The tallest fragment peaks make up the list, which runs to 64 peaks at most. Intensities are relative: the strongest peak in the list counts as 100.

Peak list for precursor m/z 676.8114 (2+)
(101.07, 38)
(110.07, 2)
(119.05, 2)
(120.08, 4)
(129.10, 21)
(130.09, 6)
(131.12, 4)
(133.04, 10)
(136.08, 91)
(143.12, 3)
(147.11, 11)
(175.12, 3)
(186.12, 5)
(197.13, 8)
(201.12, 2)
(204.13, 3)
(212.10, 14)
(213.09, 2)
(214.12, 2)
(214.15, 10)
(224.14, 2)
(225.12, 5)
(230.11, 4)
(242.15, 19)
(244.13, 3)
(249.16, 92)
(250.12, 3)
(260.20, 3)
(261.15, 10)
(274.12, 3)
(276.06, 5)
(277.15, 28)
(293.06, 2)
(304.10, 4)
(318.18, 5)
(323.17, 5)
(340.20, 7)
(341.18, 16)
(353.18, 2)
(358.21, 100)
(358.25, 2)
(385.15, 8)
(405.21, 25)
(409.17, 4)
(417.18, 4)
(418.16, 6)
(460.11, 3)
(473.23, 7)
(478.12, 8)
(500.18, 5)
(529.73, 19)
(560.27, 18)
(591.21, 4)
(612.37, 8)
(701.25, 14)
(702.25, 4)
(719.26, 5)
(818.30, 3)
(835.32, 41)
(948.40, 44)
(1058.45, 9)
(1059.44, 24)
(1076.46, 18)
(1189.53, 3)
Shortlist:
  YLQLC[Carbamidomethyl]DSDPNK 99%
Chemical formula: C57H89N15O21S
Calculated mass: 1351.6078 Da
Precursor error: +0.3 ppm
Share of listed intensity explained: 84%
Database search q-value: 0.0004
Source protein: 2-oxoglutarate dehydrogenase, mitochondrial (ogdh, Q54JE4)
Neutral mass: 1351.608 Da
Order taken from the database: Y1-L2, C5-D6
Peaks accounted for:
(101.07, 38) immonium Q
(110.07, 2) ?
(119.05, 2) ?
(120.08, 4) ?
(129.10, 21) y1-H2O
(130.09, 6) y1-NH3
(131.12, 4) ?
(133.04, 10) immonium C(cam)
(136.08, 91) immonium Y
(143.12, 3) ?
(147.11, 11) y1
(175.12, 3) ?
(186.12, 5) ?
(197.13, 8) ?
(201.12, 2) ?
(204.13, 3) ?
(212.10, 14) internal PN
(213.09, 2) internal DP
(214.12, 2) ?
(214.15, 10) internal LQ-CO
(224.14, 2) ?
(225.12, 5) ?
(230.11, 4) ?
(242.15, 19) internal LQ
(244.13, 3) y2-NH3
(249.16, 92) a2
(250.12, 3) ?
(260.20, 3) ?
(261.15, 10) y2
(274.12, 3) internal LC[Carbamidomethyl]
(276.06, 5) internal C[Carbamidomethyl]D
(277.15, 28) b2
(293.06, 2) ?
(304.10, 4) ?
(318.18, 5) ?
(323.17, 5) ?
(340.20, 7) y3-H2O
(341.18, 16) y3-NH3
(353.18, 2) ?
(358.21, 100) y3
(358.25, 2) ?
(385.15, 8) ?
(405.21, 25) b3
(409.17, 4) ?
(417.18, 4) ?
(418.16, 6) y7^2
(460.11, 3) ?
(473.23, 7) y4
(478.12, 8) internal C[Carbamidomethyl]DSD
(500.18, 5) ?
(529.73, 19) y9-H2O^2
(560.27, 18) y5
(591.21, 4) ?
(612.37, 8) ?
(701.25, 14) ?
(702.25, 4) ?
(719.26, 5) ?
(818.30, 3) y7-NH3
(835.32, 41) y7
(948.40, 44) y8
(1058.45, 9) y9-H2O
(1059.44, 24) y9-NH3
(1076.46, 18) y9
(1189.53, 3) ?

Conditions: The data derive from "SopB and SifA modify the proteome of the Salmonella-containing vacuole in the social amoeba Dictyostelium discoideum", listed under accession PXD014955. The study covers Dictyostelium discoideum and Salmonella enterica subsp. enterica serovar Typhimurium str. 14028S. Vacuole-enriched fractions run on NuPAGE 4-12% gel, each lane cut into 10 slices, reduced, alkylated, in-gel trypsin digestion, C18 desalting; nano-LC (EASY-nLC 1000, 15 cm C18, 30 min gradient) on Q Exactive Plus, DDA top-10 HCD. Sample conditions: fraction: gel slice 3. enzyme=trypsin. MS2 fragmentation method: HCD.